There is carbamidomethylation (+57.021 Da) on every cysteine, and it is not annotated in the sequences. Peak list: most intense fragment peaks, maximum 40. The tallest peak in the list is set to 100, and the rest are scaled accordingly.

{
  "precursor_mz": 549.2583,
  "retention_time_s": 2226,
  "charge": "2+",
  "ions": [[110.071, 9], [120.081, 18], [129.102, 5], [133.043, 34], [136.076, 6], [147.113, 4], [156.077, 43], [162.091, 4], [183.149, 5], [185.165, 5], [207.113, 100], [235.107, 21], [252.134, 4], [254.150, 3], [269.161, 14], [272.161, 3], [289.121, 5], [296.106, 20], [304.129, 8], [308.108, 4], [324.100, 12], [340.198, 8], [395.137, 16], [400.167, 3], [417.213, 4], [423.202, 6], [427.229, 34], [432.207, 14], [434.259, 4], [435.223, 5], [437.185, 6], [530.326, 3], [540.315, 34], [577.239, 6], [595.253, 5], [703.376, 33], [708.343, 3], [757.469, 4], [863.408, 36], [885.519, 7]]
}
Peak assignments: 156.077 (y1), 269.161 (y2), 340.198 (y3), 427.229 (y4), 540.315 (y5), 703.376 (y6), 863.408 (y7), 432.207 (y7++), 235.107 (b2), 395.137 (b3), 423.202 (y7-H2O++), 207.113 (a2), 254.150 (int ISA-H2O), 272.161 (int ISA), 296.106 (int CY-CO), 308.108 (int FC), 324.100 (int CY), 435.223 (int YISA), 437.185 (int CYI), 110.071 (Imm-H), 120.081 (Imm-F), 133.043 (Imm-C(cam)), 136.076 (Imm-Y)
Best match: SFCYISALH
Est. probability: 0.99
Mods: only the fixed ones | Chemical formula: C50H72N12O14S | Theoretical neutral mass: 1096.5012 Da | Error: +0.8 ppm | Intensity explained: 86% | Backbone bonds with an ion: 7 of 8 | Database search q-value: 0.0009 | Neutral mass: 1096.502 Da | Cleavage: one end was not made by the enzyme | Residues whose order the peaks leave open: S1-F2

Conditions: Instrument: Orbitrap Fusion ETD; fragmentation: HCD. Material: synthetic peptides.